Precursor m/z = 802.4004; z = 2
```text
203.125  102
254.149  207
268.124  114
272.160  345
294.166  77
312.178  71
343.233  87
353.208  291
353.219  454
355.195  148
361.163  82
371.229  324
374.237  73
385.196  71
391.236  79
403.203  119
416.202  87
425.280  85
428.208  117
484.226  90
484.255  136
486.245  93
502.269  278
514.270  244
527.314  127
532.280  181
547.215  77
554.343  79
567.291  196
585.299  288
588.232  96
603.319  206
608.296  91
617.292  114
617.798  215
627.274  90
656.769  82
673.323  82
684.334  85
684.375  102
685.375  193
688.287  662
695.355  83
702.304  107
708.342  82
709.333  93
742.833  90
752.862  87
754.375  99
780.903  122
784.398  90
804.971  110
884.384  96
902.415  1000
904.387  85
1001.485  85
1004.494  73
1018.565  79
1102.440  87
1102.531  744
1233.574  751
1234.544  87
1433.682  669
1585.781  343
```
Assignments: {"312.178": "y2+ +HR", "688.287": "y5+ +TC[Carbamidomethyl]D", "902.415": "y7+ +TL", "1001.485": "y8+ +V", "1102.531": "y9+ +T", "1233.574": "y10+ +M", "617.292": "y10++", "1433.682": "y12+ +TV", "752.862": "y13++ +A", "272.160": "b3+ +VAT", "371.229": "b4+ +V", "502.269": "b5+ +M", "603.319": "b6+ +T", "294.166": "y2-H2O+", "708.342": "y12-H2O++", "254.149": "b3-H2O+", "353.219": "b4-H2O+", "484.255": "b5-H2O+", "684.375": "b7-H2O+", "343.233": "a4+", "403.203": "int. ATVM"}
Peptide: VATVMTVTLTC[Carbamidomethyl]DHR [99%]
Mods: carbamidomethylation on C11
Molecular formula: C66H114N20O22S2
Mass error: +0.3 ppm
Bond coverage: 9 of 13
From protein: Acetyltransferase component of pyruvate dehydrogenase complex (CCNA_01803, A0A0H3C893)
Location: 389-402

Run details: Source organism: Caulobacter vibrioides NA1000. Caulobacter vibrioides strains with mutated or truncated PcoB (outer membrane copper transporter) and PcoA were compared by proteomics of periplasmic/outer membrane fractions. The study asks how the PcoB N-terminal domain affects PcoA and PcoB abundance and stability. Sample conditions: strain: NA1000; medium: PYE. The proteins were cleaved with trypsin. The measurements were made on timsTOF Pro.